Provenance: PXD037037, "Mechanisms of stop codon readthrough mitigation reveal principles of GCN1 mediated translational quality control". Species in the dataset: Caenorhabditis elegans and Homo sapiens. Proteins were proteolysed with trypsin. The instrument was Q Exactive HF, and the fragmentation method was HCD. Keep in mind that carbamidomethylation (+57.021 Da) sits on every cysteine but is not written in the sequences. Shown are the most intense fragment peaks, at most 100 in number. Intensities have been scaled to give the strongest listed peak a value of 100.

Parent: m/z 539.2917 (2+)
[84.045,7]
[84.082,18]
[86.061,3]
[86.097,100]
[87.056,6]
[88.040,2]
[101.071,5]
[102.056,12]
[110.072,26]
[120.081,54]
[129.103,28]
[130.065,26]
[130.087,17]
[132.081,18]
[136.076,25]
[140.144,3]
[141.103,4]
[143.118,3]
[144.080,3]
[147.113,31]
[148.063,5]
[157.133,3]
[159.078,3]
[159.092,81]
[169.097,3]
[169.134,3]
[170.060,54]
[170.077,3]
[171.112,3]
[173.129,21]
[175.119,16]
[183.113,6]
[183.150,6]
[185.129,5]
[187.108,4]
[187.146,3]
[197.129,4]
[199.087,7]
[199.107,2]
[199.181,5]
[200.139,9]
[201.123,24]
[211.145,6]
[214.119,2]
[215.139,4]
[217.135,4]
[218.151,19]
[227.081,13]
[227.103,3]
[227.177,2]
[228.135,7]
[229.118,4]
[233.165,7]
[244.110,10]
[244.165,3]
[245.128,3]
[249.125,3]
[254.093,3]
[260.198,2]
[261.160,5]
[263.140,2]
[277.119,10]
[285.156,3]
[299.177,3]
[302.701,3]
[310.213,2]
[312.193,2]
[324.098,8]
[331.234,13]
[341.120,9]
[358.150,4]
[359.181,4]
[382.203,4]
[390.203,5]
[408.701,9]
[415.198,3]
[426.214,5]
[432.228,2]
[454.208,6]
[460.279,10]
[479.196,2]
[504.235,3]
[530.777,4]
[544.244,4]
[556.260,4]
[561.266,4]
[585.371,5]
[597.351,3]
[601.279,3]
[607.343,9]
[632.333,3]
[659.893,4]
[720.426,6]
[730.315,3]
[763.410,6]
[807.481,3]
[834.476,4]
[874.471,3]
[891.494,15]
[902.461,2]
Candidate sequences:
1. WGNLFEIAK - 0.99
Modified residues: none
Molecular formula: C52H76N12O13
Monoisotopic mass: 1076.5655 Da
Error: +3.1 ppm
Matched intensity: 58%
Cleavages seen: 8 of 8
Protein: Zinc finger protein lsy-2 (lsy-2, Q9N5S3)
Residues: 249-257
Organism: Caenorhabditis elegans
Observed mass: 1076.569 Da
Order taken from the database: none
Labelled peaks:
mz,ion
147.11,y1
218.15,y2
331.23,y3
460.28,y4
607.34,y5
720.43,y6
834.48,y7
891.49,y8
244.11,b2
358.15,b3
129.10,y1-H2O
130.09,y1-NH3
200.14,y2-H2O
201.12,y2-NH3
874.47,y8-NH3
341.12,b3-NH3
454.21,b4-NH3
601.28,b5-NH3
730.32,b6-NH3
530.78,precursor-NH3^2+
157.13,IA-CO internal
185.13,IA internal
228.14,NL internal
233.17,LF-CO internal
249.13,FE-CO internal
261.16,LF internal
277.12,FE internal
285.16,GNL internal
390.20,LFE internal
84.05,immonium E-H2O
84.08,immonium K-NH3
86.10,immonium L/I
87.06,immonium N
102.06,immonium E
120.08,immonium F
159.09,immonium W